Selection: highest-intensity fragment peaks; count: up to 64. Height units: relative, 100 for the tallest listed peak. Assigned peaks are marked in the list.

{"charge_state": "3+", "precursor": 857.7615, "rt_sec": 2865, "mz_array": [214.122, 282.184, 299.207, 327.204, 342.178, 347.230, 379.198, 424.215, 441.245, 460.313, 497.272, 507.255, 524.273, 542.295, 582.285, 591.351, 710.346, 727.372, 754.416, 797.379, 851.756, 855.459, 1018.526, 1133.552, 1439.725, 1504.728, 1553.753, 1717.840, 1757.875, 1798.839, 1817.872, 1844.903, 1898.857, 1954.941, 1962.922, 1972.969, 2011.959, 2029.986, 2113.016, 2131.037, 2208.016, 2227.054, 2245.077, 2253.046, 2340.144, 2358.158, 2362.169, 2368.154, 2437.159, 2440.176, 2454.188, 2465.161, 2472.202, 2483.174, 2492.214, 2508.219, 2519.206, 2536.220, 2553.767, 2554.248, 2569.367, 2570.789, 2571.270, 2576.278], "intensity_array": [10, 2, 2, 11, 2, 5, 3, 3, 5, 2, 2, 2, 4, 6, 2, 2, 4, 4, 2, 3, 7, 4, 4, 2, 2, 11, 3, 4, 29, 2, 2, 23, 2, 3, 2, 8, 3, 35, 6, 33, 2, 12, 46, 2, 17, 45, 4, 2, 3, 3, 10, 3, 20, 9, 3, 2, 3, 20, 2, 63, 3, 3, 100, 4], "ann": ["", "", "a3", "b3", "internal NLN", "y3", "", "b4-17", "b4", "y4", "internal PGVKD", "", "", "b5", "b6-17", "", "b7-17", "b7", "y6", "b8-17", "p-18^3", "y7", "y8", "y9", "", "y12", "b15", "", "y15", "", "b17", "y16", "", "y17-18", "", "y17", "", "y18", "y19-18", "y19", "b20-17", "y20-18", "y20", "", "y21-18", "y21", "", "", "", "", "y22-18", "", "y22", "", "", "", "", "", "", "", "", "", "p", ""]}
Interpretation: VNLNTGQSPGVKDQDYTFM[+15.9949]ILSK [99%]
Precursor error: -2.3 ppm
Cleavages seen: 15 of 22
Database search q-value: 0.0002
Neutral mass: 2570.263 Da

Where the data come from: Conditions of this sample: extract: PBS wash with protease inhibitors. Cleavage enzyme: trypsin. The peptides were measured on timsTOF Pro.